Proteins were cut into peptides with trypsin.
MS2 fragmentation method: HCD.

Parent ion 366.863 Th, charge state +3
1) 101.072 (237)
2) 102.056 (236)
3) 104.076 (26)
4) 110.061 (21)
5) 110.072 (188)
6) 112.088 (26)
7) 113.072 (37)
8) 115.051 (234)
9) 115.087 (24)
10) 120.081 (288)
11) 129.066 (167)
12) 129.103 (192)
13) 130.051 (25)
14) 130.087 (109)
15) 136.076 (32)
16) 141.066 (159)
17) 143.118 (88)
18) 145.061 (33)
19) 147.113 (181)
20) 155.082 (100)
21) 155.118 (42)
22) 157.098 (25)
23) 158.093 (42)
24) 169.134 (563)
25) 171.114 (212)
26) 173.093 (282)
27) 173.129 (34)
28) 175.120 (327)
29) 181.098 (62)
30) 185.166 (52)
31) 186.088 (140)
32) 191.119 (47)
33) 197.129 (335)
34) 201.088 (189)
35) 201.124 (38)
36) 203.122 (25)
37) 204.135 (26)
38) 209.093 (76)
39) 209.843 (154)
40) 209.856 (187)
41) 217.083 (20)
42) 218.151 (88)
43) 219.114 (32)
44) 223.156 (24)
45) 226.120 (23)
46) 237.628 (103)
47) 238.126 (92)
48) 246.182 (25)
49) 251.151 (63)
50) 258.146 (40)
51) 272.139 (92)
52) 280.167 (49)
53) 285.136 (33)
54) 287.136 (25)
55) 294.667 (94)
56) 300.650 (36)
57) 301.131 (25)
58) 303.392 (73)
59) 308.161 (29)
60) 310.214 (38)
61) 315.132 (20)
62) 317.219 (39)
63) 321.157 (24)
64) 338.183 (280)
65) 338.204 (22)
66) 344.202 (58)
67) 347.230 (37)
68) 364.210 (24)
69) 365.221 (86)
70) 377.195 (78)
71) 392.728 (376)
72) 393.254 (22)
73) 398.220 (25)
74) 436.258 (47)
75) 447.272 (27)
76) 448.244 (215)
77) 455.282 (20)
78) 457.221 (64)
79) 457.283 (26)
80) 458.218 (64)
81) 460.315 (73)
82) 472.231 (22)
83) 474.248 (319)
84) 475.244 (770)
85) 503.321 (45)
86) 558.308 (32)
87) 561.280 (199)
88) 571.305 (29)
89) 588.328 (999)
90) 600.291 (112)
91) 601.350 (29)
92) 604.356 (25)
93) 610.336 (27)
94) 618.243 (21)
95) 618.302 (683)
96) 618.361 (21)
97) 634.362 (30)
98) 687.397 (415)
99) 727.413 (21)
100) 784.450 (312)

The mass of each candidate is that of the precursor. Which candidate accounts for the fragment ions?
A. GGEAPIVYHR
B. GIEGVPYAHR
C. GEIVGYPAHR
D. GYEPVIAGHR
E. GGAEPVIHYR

Candidate E.

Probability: 99%
Fragment annotation:
- 175.120: y(1)
- 338.183: y(2)
- 475.244: y(3)
- 238.126: y(3)(2+)
- 588.328: y(4)
- 294.667: y(4)(2+)
- 687.397: y(5)
- 344.202: y(5)(2+)
- 784.450: y(6)
- 392.728: y(6)(2+)
- 115.051: b(2)
- 186.088: b(3)
- 315.132: b(4)
- 321.157: y(2)-NH3
- 458.218: y(3)-NH3
- 571.305: y(4)-NH3
- 448.244: y(7)-H2O(2+)
- 158.093: a(3)
- 287.136: a(4)
- 310.214: PVI internal
- 447.272: PVIH internal
- 610.336: PVIHY internal
- 102.056: E immonium
- 110.072: H immonium
- 112.088: R-NH3 immonium
- 136.076: Y immonium